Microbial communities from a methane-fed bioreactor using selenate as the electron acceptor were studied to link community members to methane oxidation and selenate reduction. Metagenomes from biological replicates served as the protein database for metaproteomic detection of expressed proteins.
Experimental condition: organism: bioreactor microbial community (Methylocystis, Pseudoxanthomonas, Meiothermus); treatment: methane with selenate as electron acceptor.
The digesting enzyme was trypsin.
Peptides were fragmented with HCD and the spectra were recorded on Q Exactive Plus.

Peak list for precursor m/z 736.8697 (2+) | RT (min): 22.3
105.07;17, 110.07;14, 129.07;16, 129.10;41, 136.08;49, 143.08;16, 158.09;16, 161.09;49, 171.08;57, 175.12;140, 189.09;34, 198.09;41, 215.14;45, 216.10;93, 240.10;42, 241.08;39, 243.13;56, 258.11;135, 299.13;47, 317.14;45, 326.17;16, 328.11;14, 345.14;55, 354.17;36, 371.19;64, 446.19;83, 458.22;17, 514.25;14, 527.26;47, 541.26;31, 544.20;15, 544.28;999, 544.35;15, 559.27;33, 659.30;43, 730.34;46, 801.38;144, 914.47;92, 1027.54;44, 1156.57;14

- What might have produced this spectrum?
  1. TSQELLAADPGSQR (confidence 99%)

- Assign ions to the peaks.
  175.12 (y1); 544.28 (y5); 659.30 (y6); 730.34 (y7); 801.38 (y8); 914.47 (y9); 1027.54 (y10); 189.09 (b2); 317.14 (b3); 446.19 (b4); 559.27 (b5); 158.09 (y1-NH3); 527.26 (y5-NH3); 171.08 (b2-H2O); 299.13 (b3-H2O); 541.26 (b5-H2O); 161.09 (a2); 143.08 (int AA); 198.09 (int SQ-H2O); 215.14 (int EL-CO); 216.10 (int SQ); 240.10 (int QE-H2O); 243.13 (int EL); 258.11 (int QE); 345.14 (int SQE); 371.19 (int QEL); 458.22 (int SQEL)

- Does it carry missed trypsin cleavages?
  Zero.

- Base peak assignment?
  m/z 544.28 is due to y5, that is, the last 5 residues (PGSQR), charge 1+.

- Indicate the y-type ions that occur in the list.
  y1, y5, y6, y7, y8, y9 and y10.